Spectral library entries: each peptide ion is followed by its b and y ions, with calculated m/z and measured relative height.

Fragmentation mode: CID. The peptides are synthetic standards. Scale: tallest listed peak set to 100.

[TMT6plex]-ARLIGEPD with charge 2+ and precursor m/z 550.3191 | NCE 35
[231.098 19] [y2]
[342.242 4] [b4^2]
[370.753 7] [b5^2]
[435.274 100] [b6^2]
[457.308 2] [b2]
[483.800 17] [b7^2]
[530.246 1] [y5]
[683.477 2] [b4]
[740.498 3] [b5]
[799.431 1] [y7]
[869.541 17] [b6]

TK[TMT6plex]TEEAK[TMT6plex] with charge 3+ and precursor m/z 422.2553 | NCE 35
[188.642 2] [y1^2]
[224.160 3] [y2^2]
[230.160 6] [b2^2]
[280.684 8] [b3^2]
[288.681 15] [y3^2]
[345.205 62] [b4^2]
[353.203 10] [y4^2]
[376.276 82] [y1]
[403.727 84] [y5^2]
[409.727 97] [b5^2]
[445.245 25] [b6^2]
[447.313 91] [y2]
[459.313 75] [b2]
[560.361 23] [b3]
[576.355 100] [y3]
[689.403 24] [b4]
[705.398 3] [y4]
[806.446 1] [y5]

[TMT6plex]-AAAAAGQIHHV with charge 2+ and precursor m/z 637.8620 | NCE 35
[255.145 19] [y2]
[301.207 4] [b1]
[372.244 2] [b2]
[392.204 11] [y3]
[443.282 5] [b3]
[505.288 4] [y4]
[510.793 56] [b9^2]
[514.319 8] [b4]
[579.323 100] [b10^2]
[585.356 13] [b5]
[642.377 2] [b6]
[690.368 5] [y6]
[761.405 3] [y7]
[770.436 21] [b7]
[832.442 3] [y8]
[883.520 40] [b8]
[903.480 2] [y9]
[974.517 4] [y10]
[1020.579 37] [b9]

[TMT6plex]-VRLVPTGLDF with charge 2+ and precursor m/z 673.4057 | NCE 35
[281.113 2] [y2]
[397.776 1] [b5^2]
[448.300 2] [b6^2]
[476.811 4] [b7^2]
[485.340 2] [b2]
[533.353 9] [b8^2]
[590.866 100] [b9^2]
[598.424 3] [b3]
[649.319 9] [y6]
[697.492 11] [b4]
[895.593 2] [b6]
[952.614 3] [b7]
[1065.698 4] [b8]
[1180.725 1] [b9]

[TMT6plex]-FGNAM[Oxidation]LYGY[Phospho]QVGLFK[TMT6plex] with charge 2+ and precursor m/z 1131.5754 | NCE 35
[376.276 5] [y1]
[377.239 2] [b1]
[523.344 4] [y2]
[548.303 2] [b3]
[619.340 3] [b4]
[636.428 2] [y3]
[693.450 5] [y4]
[766.376 2] [b5]
[792.518 2] [y5]
[879.460 2] [b6]
[920.577 2] [y6]
[943.460 2] [y14^2]
[1042.523 5] [b7]
[1099.544 100] [b8]
[1220.628 5] [y8]
[1383.691 3] [y9]
[1496.775 2] [y10]
[1569.701 1] [b11]
[1626.723 1] [b12]
[1886.875 2] [b14]

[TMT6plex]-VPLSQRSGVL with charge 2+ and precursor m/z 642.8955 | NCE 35
[231.170 2] [y2]
[329.239 36] [b1]
[330.195 5] [y6^2]
[455.787 5] [b6^2]
[478.780 2] [y9^2]
[499.303 1] [b7^2]
[527.814 2] [b8^2]
[539.375 3] [b3]
[577.348 10] [b9^2]
[626.407 2] [b4]
[746.416 3] [y7]
[754.466 2] [b5]
[859.500 2] [y8]
[956.552 100] [y9]

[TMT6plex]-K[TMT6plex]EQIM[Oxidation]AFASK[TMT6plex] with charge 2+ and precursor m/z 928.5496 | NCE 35
[376.276 46] [y1]
[376.729 7] [y5^2]
[463.308 62] [y2]
[534.345 56] [y3]
[552.828 3] [b5^2]
[570.818 3] [y8^2]
[587.428 73] [b1]
[588.347 21] [b6^2]
[661.881 7] [b7^2]
[681.413 60] [y4]
[697.399 12] [b8^2]
[716.471 100] [b2]
[740.915 11] [b9^2]
[752.450 60] [y5]
[844.529 67] [b3]
[899.486 48] [y6]
[957.613 69] [b4]
[1012.570 15] [y7]
[1104.649 23] [b5]
[1140.628 37] [y8]
[1175.686 27] [b6]
[1269.671 44] [y9]
[1322.754 32] [b7]
[1393.791 40] [b8]
[1480.823 20] [b9]

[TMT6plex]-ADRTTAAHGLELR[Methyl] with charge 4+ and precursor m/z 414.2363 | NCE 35
[189.135 5] [y1]
[272.676 2] [y4^2]
[286.671 4] [b3^2]
[301.207 4] [b1]
[302.219 11] [y2]
[337.195 5] [b4^2]
[351.859 42] [b8^3]
[361.537 5] [y10^3]
[369.716 8] [y6^2]
[370.867 41] [b9^3]
[387.719 3] [b5^2]
[423.238 5] [b6^2]
[431.261 31] [y3]
[440.754 2] [y8^2]
[451.576 10] [b11^3]
[458.756 100] [b7^2]
[489.270 2] [b12^3]
[491.277 2] [y9^2]
[527.286 26] [b8^2]
[541.801 4] [y10^2]
[544.345 10] [y4]
[555.796 19] [b9^2]
[601.367 36] [y5]
[612.338 1] [b10^2]
[619.852 1] [y11^2]
[916.505 1] [b7]